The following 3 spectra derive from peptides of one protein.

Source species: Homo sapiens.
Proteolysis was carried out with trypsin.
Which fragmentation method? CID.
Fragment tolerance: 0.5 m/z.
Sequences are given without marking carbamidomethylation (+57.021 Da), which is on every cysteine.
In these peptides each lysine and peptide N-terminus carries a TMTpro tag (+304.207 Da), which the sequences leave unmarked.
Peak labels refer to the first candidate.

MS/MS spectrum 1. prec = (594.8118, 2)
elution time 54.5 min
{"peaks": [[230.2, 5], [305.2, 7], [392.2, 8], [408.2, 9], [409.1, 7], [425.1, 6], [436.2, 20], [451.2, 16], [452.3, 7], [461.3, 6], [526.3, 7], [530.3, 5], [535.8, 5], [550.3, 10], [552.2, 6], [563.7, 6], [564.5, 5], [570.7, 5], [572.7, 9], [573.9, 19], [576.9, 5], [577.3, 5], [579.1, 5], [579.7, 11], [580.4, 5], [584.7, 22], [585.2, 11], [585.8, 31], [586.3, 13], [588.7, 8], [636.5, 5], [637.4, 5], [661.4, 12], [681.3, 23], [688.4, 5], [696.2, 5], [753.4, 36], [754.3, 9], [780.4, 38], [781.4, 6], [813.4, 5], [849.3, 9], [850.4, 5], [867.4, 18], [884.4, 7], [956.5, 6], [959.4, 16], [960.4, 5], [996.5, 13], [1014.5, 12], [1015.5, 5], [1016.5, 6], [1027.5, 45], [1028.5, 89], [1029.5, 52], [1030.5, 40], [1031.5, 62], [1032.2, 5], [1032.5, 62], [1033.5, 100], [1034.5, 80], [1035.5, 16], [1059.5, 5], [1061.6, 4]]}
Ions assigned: 305.2 -> y2-NH3+, 392.2 -> y3-NH3+, 408.2 -> a1+, 436.2 -> b1+, 550.3 -> b3+, 585.8 -> p-H2O++, 681.3 -> b4+, 696.2 -> y6+, 753.4 -> y7+, 754.3 -> y7+ isotope, 780.4 -> b5+, 781.4 -> b5+ isotope, 849.3 -> b6-H2O+, 850.4 -> b6-H2O+ isotope, 867.4 -> b6+, 996.5 -> b7-H2O+, 1014.5 -> b7+, 1015.5 -> b7+ isotope
Peptide call: MGGMVSFR (prob. 0.99)

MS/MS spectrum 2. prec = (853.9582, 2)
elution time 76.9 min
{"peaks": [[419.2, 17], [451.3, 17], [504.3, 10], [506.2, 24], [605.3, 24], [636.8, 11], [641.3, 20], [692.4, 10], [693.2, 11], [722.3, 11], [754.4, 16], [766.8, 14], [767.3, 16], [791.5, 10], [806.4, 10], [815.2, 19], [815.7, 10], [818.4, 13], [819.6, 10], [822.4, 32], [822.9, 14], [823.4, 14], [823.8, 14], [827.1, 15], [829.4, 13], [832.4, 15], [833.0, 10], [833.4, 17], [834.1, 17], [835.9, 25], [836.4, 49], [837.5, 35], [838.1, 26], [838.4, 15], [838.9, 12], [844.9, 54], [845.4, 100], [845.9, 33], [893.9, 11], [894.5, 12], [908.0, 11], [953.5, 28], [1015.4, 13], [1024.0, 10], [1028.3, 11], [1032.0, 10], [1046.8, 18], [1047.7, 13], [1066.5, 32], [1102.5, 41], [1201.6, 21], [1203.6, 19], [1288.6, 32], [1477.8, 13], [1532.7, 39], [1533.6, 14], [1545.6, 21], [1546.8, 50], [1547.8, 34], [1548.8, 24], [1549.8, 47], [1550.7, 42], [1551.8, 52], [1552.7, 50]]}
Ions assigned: 419.2 -> b1+, 451.3 -> y7++, 504.3 -> y4+, 506.2 -> b2+, 605.3 -> b3+, 641.3 -> y5+, 692.4 -> b4+, 754.4 -> y6+, 766.8 -> b11++, 806.4 -> b5+, 844.9 -> p-H2O++, 953.5 -> b6+, 1015.4 -> y8+, 1066.5 -> b7+, 1102.5 -> y9+, 1201.6 -> y10+, 1203.6 -> b8+, 1288.6 -> y11+, 1532.7 -> b11+, 1533.6 -> b11+ isotope
Peptide call: NSVSNFLHSLER (prob. 0.99)

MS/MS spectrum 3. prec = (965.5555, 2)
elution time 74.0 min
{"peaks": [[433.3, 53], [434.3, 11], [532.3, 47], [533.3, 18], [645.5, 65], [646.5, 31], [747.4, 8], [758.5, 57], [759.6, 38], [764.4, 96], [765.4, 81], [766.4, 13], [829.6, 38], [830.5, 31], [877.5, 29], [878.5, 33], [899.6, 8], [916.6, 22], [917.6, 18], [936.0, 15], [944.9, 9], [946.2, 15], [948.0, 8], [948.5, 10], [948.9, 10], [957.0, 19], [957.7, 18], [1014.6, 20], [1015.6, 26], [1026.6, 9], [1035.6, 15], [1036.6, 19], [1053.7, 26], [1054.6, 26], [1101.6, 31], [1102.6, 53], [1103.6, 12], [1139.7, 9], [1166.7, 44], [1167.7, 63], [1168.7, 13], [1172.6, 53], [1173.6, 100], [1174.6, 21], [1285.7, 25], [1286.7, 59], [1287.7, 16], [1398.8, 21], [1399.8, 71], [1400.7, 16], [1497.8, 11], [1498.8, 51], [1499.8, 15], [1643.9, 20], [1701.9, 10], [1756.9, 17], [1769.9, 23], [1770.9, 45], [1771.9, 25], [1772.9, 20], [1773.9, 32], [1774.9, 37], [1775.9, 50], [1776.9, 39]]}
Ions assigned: 433.3 -> b1+, 434.3 -> b1+ isotope, 532.3 -> b2+, 533.3 -> b2+ isotope, 645.5 -> b3+, 646.5 -> b3+ isotope, 747.4 -> y6-NH3+, 758.5 -> b4+, 764.4 -> y6+, 829.6 -> b5+, 877.5 -> y7+, 878.5 -> b13++, 899.6 -> b6-NH3+, 916.6 -> b6+, 1014.6 -> y8+, 1035.6 -> b7-H2O+, 1036.6 -> b7-NH3+, 1053.7 -> b7+, 1101.6 -> y9+, 1166.7 -> b8+, 1172.6 -> y10+, 1285.7 -> y11+, 1398.8 -> y12+, 1497.8 -> y13+
Peptide call: QVLIASHLPSYELR (prob. 0.99)

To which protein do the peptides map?
Acetyl-CoA carboxylase 1 (ACACA, Q13085).